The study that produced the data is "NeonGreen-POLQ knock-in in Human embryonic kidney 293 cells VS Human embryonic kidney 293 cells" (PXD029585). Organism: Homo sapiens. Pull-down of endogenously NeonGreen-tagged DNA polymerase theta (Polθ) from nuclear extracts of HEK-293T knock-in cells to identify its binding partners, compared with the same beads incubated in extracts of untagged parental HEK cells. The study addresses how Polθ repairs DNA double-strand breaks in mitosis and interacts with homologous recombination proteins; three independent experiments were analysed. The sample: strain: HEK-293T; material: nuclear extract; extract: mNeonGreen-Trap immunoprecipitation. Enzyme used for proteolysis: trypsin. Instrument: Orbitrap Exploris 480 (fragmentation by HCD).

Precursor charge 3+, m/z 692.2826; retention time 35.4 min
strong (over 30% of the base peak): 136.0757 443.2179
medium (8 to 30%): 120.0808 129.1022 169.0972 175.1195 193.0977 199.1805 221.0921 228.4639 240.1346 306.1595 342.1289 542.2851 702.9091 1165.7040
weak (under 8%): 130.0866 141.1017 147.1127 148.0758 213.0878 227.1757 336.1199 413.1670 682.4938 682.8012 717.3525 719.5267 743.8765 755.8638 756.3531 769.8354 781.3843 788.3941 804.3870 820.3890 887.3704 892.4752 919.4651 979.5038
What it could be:
  YGDGGSSFQSTTGHC(+47.98)VHMR, 0.35
Measured neutral mass: 2073.826 Da
Matched peaks: 175.1195 y1, 306.1595 y2, 443.2179 y3, 542.2851 y4, 887.3704 y7, 769.8354 y13²⁺, 221.0921 b2, 336.1199 b3, 193.0977 a2, 120.0808 immonium F, 136.0757 immonium Y